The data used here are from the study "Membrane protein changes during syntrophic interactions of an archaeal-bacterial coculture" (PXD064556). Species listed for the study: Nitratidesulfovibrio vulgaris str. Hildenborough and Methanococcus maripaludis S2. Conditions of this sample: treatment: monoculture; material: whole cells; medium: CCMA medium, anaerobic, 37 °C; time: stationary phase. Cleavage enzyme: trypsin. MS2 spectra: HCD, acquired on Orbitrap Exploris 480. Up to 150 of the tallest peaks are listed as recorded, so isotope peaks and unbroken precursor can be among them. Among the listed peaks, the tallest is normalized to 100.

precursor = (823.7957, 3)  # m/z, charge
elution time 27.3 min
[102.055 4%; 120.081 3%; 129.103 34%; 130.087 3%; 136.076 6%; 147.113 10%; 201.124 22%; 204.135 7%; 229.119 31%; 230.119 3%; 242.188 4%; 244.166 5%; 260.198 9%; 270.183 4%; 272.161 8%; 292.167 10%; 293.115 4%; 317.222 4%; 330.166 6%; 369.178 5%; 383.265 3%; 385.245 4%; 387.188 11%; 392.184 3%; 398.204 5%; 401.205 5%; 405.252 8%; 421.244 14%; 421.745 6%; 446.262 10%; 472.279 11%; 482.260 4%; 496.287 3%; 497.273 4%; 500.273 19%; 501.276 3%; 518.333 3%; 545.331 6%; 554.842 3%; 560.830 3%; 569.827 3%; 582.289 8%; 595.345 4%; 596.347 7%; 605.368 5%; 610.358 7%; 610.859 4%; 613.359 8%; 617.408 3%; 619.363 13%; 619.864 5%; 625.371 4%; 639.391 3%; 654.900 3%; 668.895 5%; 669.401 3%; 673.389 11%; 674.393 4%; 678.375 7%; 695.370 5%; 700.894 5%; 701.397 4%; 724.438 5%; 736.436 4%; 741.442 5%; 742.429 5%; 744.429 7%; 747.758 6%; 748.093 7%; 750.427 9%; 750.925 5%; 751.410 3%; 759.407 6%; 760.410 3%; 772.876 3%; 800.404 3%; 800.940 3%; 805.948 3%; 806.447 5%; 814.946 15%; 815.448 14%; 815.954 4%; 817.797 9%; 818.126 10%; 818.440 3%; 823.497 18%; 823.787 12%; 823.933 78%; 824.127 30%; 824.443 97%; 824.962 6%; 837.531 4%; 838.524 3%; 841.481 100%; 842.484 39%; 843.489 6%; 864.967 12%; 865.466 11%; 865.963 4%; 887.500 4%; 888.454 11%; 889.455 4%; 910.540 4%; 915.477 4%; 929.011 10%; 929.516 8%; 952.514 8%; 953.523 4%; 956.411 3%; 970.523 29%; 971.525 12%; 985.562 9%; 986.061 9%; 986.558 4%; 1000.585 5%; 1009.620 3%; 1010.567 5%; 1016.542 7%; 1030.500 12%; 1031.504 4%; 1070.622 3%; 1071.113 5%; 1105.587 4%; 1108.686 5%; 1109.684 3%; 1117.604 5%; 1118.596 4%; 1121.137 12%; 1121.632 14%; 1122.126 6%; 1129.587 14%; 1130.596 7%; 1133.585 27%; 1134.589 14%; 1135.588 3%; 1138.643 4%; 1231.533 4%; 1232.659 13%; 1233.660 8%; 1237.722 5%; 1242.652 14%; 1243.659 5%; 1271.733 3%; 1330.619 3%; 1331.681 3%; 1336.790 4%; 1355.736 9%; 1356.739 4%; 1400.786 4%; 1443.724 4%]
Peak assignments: -
Candidate sequences: unknown
Measured neutral mass: 2468.365 Da